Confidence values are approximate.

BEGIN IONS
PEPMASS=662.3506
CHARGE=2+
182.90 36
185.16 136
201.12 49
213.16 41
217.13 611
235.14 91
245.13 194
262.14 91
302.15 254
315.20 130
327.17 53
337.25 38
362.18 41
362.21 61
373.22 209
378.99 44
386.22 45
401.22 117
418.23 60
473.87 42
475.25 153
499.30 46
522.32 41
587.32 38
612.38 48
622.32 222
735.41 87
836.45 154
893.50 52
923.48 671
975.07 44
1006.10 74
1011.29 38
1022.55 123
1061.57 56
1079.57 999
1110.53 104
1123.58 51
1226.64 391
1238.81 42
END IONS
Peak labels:
262.14 y2 +DK
418.23 y4 +GV
475.25 y5 +G
622.32 y6 +F
735.41 y7 +I
836.45 y8 +T
923.48 y9 +S
1022.55 y10 +V
1079.57 y11 +G
1226.64 y12 +F
245.13 b2 +PF
302.15 b3 +G
401.22 b4 +V
1061.57 y11-H2O
217.13 a2
373.22 a4
362.21 internal TIF
Call: PFGVSTIFGGVDK
Probability: 99%
Modifications: none
Calculated mass: 1322.6871 Da
Error: -0.3 ppm
Matched intensity: 77%
Backbone bonds with an ion: 10 of 12
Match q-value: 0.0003
Protein match: Probable proteasome subunit alpha type-7 (PRE10, P21242)
Location: 131-143
Neutral mass: 1322.687 Da
Order not shown by the fragments: G10-V11, D12-K13

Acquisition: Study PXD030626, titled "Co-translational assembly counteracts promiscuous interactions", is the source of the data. Sample source (organism): Saccharomyces cerevisiae. Conditions of this sample: material: affinity pull-down eluate. Proteins were proteolysed with trypsin. Mass spectrometer used: Orbitrap Fusion Lumos. Fragment peaks have been charge-reduced to 1+ wherever their charge could be determined.